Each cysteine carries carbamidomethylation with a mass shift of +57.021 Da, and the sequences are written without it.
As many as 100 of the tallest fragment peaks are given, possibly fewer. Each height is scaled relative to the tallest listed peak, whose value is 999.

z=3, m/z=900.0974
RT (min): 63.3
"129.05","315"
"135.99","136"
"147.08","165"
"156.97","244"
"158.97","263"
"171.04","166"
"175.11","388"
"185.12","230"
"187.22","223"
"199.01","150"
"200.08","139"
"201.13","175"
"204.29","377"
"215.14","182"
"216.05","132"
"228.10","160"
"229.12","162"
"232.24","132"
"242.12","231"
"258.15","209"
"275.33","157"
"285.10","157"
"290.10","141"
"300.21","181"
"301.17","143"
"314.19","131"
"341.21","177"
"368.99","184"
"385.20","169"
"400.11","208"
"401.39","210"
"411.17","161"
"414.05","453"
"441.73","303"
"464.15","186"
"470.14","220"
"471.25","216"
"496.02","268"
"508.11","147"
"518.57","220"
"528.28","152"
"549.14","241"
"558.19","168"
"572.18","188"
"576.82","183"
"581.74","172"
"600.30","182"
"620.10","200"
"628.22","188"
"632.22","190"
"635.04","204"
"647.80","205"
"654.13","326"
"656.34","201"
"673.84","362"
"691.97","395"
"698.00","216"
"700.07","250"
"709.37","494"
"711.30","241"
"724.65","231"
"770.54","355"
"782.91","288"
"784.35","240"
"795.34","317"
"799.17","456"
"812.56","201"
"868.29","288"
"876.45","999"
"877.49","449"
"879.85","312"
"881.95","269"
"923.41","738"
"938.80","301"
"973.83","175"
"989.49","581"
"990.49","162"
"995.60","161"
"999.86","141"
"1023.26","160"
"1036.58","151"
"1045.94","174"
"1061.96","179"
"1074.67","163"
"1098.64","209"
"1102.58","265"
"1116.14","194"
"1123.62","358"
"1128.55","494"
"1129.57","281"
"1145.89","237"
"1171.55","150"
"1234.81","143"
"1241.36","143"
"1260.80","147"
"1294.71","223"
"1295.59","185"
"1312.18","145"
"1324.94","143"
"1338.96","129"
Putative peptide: M(ox)EHYDLAIIGTGSGNSIVDDRYAGK (0.99)
Elemental formula: C115H180N32O41S; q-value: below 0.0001; Observed mass: 2697.270 Da; Residues the ladder does not order: M1-H3, D5-A7, G12-S13, G14-N15, V18-D19, D20-Y22
Peak assignments: {"y1-H2O": 129.05, "imm Y": 135.99, "y1": 147.08, "y2": 204.29, "y3-NH3": 258.15, "y3": 275.33, "b3": 414.05, "y12 2+": 647.80, "y6": 709.37, "y15 2+": 770.54, "y16 2+": 799.17, "b7": 876.45, "b7 13C": 877.49, "y8": 923.41, "b8": 989.49, "b8 13C": 990.49, "y9": 1036.58, "y21 2+": 1061.96, "b9": 1102.58, "y10": 1123.62, "b11": 1260.80, "y12": 1294.71, "y12 13C": 1295.59}

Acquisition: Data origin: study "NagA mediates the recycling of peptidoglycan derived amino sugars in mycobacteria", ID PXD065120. Organism(s): Mycolicibacterium smegmatis. The sample: material: whole cells; medium: Middlebrook 7H9; time: mid-exponential phase (OD600 0.8); genotype: nagA deletion mutant. The enzyme used for digestion was trypsin. Instrument for these spectra: Orbitrap Fusion. MS2 resolution: low (0.5 m/z tolerance).